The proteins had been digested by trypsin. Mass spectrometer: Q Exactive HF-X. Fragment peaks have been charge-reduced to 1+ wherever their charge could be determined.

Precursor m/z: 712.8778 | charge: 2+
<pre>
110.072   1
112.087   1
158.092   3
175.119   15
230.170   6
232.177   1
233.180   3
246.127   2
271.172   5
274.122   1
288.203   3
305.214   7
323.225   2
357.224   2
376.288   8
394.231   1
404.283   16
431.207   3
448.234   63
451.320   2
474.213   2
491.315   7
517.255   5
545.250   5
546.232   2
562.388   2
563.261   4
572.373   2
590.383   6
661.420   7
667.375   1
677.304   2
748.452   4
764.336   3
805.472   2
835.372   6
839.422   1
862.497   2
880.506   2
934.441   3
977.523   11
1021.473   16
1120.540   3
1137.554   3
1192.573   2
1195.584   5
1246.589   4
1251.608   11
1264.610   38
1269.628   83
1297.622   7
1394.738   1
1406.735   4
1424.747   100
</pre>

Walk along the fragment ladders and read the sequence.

The precursor sits at m/z 712.8778 with charge 2+, so the neutral mass is 1423.741 Da.

We read the y series from the C-terminus, starting from water plus a proton (19.018):
y1 175.119: +156.101 = R
y2 288.203: +113.084 = L/I
y3 448.234: +160.031 = C(+57.02)
y4 563.261: +115.027 = tentatively D
y(n) 677.304: +114.043 = tentatively N, or G + G
y(n) 764.336: +87.032 = S
y(n) 835.372: +71.036 = A
y(n) 934.441: +99.069 = V
y(n) 1021.473: +87.032 = S
Intact peptide (MH+) less the final y ion: 403.28 = V with the terminal +304.21

b ions read from the N-terminal end; the starting point is a proton (1.007):
b1 404.283: +403.276 = V with the terminal +304.21
b2 491.315: +87.032 = S
b3 590.383: +99.068 = V
b4 661.420: +71.037 = A
b5 748.452: +87.032 = S
b6 805.472: +57.020 = G
b7 862.497: +57.025 = G
b8 977.523: +115.026 = tentatively D
b9 1137.554: +160.031 = C(+57.02)
(MH+ - H2O) less the final b ion: 269.18 = a gap that could be L/I + R

Together the steps give (tmtpro)-VSVASGG[115.026]C(cam)LR, with each open stretch written as its mass. Leu and Ile weigh the same, so both are written L.

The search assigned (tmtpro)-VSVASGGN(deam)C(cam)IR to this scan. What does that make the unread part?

- N(deam): calculated 115.027, observed 115.026
Total: 1423.741 Da calculated, 1423.741 Da from the precursor.

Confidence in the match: almost certain
What each peak is: 112.087 -> Imm-R-NH3, 158.092 -> y1-NH3, 175.119 -> y1, 288.203 -> y2, 305.214 -> whole tag, 376.288 -> a1, 404.283 -> b1, 431.207 -> y3-NH3, 448.234 -> y3, 491.315 -> b2, 545.250 -> y4-H2O, 546.232 -> y4-NH3, 562.388 -> a3, 563.261 -> y4, 572.373 -> b3-H2O, 590.383 -> b3, 661.420 -> b4, 677.304 -> y6, 748.452 -> b5, 764.336 -> y7, 805.472 -> b6, 835.372 -> y8, 862.497 -> b7, 934.441 -> y9, 977.523 -> b8, 1021.473 -> y10, 1137.554 -> b9, 1424.747 -> precursor